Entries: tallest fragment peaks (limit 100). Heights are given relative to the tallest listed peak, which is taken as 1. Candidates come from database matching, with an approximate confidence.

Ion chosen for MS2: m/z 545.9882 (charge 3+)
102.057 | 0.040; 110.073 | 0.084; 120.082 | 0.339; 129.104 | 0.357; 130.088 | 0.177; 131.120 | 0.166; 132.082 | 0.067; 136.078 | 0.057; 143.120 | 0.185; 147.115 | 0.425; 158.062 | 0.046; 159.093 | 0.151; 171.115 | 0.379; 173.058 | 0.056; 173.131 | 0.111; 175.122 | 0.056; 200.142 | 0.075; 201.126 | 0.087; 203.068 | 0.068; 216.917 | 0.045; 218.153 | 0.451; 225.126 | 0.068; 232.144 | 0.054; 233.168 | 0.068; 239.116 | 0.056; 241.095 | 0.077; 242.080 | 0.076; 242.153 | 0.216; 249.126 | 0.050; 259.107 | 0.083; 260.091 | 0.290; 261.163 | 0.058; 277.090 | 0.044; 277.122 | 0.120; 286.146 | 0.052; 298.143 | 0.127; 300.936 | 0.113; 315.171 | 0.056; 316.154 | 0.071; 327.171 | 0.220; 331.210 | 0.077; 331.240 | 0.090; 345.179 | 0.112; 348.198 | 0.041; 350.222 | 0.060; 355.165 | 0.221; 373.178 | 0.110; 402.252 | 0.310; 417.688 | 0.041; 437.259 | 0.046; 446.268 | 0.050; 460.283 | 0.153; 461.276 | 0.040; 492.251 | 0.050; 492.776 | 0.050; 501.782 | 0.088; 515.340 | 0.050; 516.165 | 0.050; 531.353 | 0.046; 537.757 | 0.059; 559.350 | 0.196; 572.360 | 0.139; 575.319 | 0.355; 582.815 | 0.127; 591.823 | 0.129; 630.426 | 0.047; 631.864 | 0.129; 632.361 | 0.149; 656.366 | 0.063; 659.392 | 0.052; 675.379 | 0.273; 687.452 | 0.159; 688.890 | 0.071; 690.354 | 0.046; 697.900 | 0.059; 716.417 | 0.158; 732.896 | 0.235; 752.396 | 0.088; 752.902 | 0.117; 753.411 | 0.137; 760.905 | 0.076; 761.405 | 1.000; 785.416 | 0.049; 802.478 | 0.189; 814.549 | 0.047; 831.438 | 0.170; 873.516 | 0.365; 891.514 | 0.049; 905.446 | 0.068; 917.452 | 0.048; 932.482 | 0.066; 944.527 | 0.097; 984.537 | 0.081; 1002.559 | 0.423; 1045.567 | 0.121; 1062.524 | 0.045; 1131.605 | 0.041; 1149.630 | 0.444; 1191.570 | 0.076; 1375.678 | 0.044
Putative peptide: LQLVHTLN(deam)GSGLAVGR - confident, 99%
Mods: deamidation on N8; Molecular formula: C71H122N22O22; Calculated monoisotopic mass: 1634.9104 Da; Precursor error: +19.8 ppm; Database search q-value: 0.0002
Peak annotations: 175.122 -> y1 +R; 232.144 -> y2 +G; 331.210 -> y3 +V; 402.252 -> y4 +A; 515.340 -> y5 +L; 572.360 -> y6 +G; 659.392 -> y7 +S; 716.417 -> y8 +G; 831.438 -> y9 +N(deam); 944.527 -> y10 +L; 591.823 -> y12++ +HT; 697.900 -> y14++ +LV; 242.153 -> b2 +LQ; 582.815 -> y12-H2O++; 688.890 -> y14-H2O++; 753.411 -> y15-NH3++; 225.126 -> b2-NH3; 110.073 -> immonium H

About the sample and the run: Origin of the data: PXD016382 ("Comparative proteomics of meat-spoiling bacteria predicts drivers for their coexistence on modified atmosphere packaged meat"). The sample: material: bacterial cells; medium: meat simulation medium; time: exponential growth phase. Proteins were subjected to digestion with trypsin. Acquisition: HCD on Q Exactive HF-X.